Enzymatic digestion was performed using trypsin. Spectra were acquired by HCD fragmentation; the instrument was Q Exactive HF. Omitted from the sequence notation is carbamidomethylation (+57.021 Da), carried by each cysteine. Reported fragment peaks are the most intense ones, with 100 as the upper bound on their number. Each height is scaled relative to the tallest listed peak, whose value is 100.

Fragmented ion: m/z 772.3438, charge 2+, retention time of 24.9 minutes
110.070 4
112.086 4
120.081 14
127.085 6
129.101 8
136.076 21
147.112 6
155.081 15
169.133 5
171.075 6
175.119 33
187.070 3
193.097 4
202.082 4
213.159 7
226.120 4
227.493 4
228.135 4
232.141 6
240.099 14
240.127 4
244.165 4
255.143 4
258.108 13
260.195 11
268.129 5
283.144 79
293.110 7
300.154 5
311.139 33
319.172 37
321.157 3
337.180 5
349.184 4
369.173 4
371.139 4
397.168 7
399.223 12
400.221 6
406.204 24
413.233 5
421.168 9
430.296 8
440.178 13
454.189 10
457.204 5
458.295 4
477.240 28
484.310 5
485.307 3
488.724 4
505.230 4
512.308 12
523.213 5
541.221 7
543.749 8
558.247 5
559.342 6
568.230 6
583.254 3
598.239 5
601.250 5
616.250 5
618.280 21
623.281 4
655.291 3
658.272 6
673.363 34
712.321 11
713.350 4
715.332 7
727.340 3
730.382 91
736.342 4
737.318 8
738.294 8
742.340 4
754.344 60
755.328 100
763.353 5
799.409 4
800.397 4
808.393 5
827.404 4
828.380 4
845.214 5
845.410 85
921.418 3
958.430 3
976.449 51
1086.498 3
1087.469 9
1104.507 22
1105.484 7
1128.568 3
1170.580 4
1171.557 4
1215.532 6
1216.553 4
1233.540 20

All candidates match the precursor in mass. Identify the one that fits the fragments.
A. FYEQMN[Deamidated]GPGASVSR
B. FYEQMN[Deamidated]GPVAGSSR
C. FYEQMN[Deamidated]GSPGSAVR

FYEQMN[Deamidated]GPVAGSSR, candidate B.

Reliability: secure, 99%
Annotation: [(730.382, "y8"), (845.410, "y9"), (283.144, "a2"), (976.449, "y10"), (673.363, "y7"), (175.119, "y1"), (311.139, "b2"), (477.240, "y5"), (406.204, "y4"), (1104.507, "y11"), (136.076, "Imm-Y"), (1233.540, "y12"), (155.081, "int(GP)"), (240.099, "int(EQ-H2O)"), (120.081, "Imm-F"), (440.178, "b3"), (258.108, "int(EQ)"), (421.168, "int(YEQ)"), (1087.469, "y11-NH3"), (543.749, "y11-H2O 2+"), (293.110, "int(YE)"), (127.085, "int(GP-CO)"), (1215.532, "y12-H2O"), (568.230, "b4"), (337.180, "y7 2+"), (763.353, "p-H2O 2+"), (349.184, "y3"), (228.135, "int(VAG)"), (828.380, "y9-NH3"), (488.724, "y10 2+"), (827.404, "y9-H2O"), (112.086, "Imm-R-NH3"), (713.350, "y8-NH3"), (369.173, "int(N[Deamidated]GPV)"), (1086.498, "y11-H2O"), (958.430, "y10-H2O")]